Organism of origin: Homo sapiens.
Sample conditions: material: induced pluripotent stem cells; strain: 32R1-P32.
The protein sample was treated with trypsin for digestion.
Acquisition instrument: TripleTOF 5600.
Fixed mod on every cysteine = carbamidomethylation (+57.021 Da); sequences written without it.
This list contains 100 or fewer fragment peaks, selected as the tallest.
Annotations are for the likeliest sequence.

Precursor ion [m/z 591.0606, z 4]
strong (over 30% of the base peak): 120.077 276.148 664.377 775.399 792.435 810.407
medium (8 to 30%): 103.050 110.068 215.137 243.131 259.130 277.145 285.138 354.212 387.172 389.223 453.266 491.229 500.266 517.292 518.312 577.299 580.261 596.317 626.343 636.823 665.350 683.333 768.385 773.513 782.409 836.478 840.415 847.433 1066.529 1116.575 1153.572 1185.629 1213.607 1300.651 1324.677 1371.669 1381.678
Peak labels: y4 (517.292) | y5 +F (664.377) | y6 +Q (792.435) | y9 +DFV (1153.572) | y9^2+ (577.299) | y11 +ID (1381.678) | y2-NH3 (259.130) | y4-NH3 (500.266) | y6-NH3 (775.399) | b15-H2O^2+ (840.415) | imm(F) (120.077)
Leading candidate: AVSPELFHVIDDFVQFQLEK
Match confidence: fairly high, 90%
PTMs: none
Formula: C111H165N25O32
Calculated monoisotopic mass: 2360.2052 Da
Precursor mass error: +3.4 ppm
Share of listed intensity explained: 40%
Backbone bonds with an ion: 5 of 19
Taxon: Homo sapiens
Precursor neutral mass: 2360.213 Da